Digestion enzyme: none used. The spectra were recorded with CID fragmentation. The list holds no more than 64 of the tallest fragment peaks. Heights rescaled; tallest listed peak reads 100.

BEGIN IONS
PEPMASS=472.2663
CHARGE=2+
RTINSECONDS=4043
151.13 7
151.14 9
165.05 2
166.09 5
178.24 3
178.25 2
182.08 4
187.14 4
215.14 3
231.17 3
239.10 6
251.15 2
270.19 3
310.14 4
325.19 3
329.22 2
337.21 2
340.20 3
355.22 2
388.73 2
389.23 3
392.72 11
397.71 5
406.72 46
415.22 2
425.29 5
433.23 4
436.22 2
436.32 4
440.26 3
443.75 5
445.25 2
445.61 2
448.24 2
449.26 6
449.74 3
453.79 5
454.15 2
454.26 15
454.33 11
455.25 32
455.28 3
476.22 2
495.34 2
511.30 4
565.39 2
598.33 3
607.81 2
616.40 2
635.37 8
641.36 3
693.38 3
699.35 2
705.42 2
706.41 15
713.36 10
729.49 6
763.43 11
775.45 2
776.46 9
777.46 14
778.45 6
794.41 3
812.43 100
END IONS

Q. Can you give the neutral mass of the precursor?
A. Subtract 1.00728 from the m/z and multiply the result by 2: 942.518 Da.

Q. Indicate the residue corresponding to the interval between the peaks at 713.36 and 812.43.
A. Spacing 99.07 -> valine (V), residue mass 99.07.

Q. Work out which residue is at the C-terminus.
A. Leucine or isoleucine, i.e. L/I.

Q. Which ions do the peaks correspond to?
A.
231.17  y2
251.15  b2
397.71  b7-H2O 2+
406.72  b7 2+
415.22  y4-H2O
433.23  y4
511.30  b4
598.33  b5
693.38  y6
713.36  b6
794.41  b7-H2O
812.43  b7

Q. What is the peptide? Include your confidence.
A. IHFLSDVL
Probability correct: 98%